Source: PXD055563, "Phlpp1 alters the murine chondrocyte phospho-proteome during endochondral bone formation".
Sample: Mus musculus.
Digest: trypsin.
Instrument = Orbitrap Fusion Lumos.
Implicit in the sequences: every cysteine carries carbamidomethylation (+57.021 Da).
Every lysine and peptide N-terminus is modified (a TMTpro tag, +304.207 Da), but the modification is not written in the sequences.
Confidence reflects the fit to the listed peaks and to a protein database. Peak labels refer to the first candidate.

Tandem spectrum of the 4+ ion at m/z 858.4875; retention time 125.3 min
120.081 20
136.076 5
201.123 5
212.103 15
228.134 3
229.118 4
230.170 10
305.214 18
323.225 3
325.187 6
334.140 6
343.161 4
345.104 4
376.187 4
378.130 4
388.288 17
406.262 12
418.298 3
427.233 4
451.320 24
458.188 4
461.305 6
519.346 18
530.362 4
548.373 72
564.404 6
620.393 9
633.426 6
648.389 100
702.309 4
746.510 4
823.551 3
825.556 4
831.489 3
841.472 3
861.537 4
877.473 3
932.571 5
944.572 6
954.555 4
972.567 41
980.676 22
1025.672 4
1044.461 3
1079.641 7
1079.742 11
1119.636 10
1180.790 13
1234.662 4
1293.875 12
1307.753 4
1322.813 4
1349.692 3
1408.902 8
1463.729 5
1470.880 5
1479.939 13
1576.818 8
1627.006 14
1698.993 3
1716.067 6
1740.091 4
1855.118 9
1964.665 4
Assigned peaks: y(1) 451.32; y(2) 548.37; y(3) 980.68; y(4) 1079.74; y(5) 1180.79; y(6) 1293.88; y(7) 1408.90; y(8) 1479.94; y(9) 1627.01; y(10) 1740.09; y(11) 1855.12; b(1) 406.26; b(2) 519.35; b(3) 648.39; b(6) 972.57; b(7) 1119.64; b(8) 1234.66; b(9) 1349.69; b(10) 1463.73; b(11) 1576.82; y(2)-H2O 530.36; y(10)-H2O 2+ 861.54; b(5)-H2O 841.47; b(6)-H2O 954.56; a(3) 620.39; a(6) 944.57; int(TV) 201.12; int(PN) 212.10; int(NL) 228.13; int(ID) 229.12; int(PNL) 325.19; int(FAD) 334.14; int(DNI) 343.16; int(DDN) 345.10; int(LFD) 376.19; int(FDD) 378.13; int(DDNI) 458.19; int(TVK) 633.43; int(PNLFDD) 702.31; int(LTVK) 746.51; immonium F 120.08; tag ion 305.21
Possible peptides:
- TLEPNLFDDNIDIFADLTVKPK, probability 99%
PTMs: only the fixed ones
Theoretical neutral mass: 3429.9217 Da
Error: -0.2 ppm
Share of listed intensity explained: 83%
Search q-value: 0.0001
Source protein: WASH complex subunit 2 (Washc2, Q6PGL7)
Location: 1250-1271
Order not shown by the fragments: P4-L6